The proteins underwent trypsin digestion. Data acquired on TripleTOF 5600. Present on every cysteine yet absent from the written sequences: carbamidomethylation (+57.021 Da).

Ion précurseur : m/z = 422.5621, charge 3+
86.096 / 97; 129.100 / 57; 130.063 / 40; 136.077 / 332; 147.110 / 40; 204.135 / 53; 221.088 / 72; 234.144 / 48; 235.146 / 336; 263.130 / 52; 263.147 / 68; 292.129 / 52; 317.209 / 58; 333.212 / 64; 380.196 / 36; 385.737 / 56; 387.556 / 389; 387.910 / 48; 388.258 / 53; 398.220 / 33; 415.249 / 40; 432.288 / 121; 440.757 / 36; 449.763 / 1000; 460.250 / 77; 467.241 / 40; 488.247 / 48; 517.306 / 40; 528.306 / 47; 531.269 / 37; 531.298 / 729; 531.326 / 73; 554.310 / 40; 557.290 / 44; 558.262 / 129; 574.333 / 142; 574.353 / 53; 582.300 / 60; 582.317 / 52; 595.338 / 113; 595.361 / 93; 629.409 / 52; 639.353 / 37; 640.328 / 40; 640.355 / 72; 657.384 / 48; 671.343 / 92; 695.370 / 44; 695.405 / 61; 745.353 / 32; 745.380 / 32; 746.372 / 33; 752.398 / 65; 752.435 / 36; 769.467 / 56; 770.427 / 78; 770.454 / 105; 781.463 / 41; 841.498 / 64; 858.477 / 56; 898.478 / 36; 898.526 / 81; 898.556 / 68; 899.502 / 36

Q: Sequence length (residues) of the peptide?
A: A total of 10 residues.

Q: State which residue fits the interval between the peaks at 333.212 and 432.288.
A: The spacing of 99.076 matches valine (V), whose residue mass is 99.068.

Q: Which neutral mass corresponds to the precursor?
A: Applying (m/z − 1.00728) × 3 yields 1264.664 Da.

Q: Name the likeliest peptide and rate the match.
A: HLFCLYVVSK
Conf.: 98%
Competing matches: none

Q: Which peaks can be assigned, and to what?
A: imm(L/I) at 86.096, imm(Y) at 136.077, y2 at 234.144, y3 at 333.212, b3 at 398.220, y4-NH3 at 415.249, y4 at 432.288, b7^2 at 467.241, y5 at 595.338, b5 at 671.343